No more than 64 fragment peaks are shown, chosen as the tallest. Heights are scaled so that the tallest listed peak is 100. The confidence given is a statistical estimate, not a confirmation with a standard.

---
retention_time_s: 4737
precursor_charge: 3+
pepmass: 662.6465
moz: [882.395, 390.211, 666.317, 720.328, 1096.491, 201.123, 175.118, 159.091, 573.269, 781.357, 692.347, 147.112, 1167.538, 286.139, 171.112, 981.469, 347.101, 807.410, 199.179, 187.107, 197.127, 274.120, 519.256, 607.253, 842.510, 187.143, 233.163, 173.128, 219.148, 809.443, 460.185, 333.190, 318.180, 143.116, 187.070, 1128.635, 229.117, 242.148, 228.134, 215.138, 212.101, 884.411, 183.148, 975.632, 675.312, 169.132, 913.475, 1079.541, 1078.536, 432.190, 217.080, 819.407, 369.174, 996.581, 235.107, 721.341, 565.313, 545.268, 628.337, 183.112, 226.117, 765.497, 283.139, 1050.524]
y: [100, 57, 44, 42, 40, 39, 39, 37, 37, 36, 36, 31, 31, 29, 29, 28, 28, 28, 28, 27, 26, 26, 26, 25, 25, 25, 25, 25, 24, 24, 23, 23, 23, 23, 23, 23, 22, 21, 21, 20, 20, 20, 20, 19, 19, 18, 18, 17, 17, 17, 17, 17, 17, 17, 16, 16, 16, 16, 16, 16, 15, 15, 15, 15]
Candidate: LC[+57.0215]EGLFVADVTDFEGWK
Assignment confidence: almost certain, 99%
Close rivals: none
Modified residues: carbamidomethylation on C2; Calculated mass: 1984.9241 Da; Precursor mass error: -3.2 ppm; Share of listed intensity explained: 44%; Bond coverage: 14 of 16; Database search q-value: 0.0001; Protein match: Galectin-3-binding protein (LGALS3BP, Q08380); Location: 525-541; Protein's organism: Homo sapiens; Observed mass: 1984.918 Da
Ion assignments:
y1	147.112
imm. W	159.091
b2	274.120
internal VAD	286.139
internal GLF	318.180
y2	333.190
internal C[+57.0215]EG	347.101
y3	390.211
a4	432.190
b4	460.185
y4	519.256
b5	573.269
y5	666.317
a6	692.347
b6	720.328
y6	781.357
b7	819.407
y7	882.395
y8	981.469
y9	1096.491
y10	1167.538

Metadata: Sample: Homo sapiens. Saliva from people presenting with symptoms suggestive of tuberculosis was profiled by label-free shotgun proteomics to find candidate diagnostic protein biomarkers. Eleven confirmed TB cases were age-matched with eleven patients with other respiratory diseases, and pooled TB and non-TB samples were also run. Sample conditions: material: saliva. Proteins were subjected to digestion with trypsin. Precursors were fragmented using HCD; instrument: Q Exactive.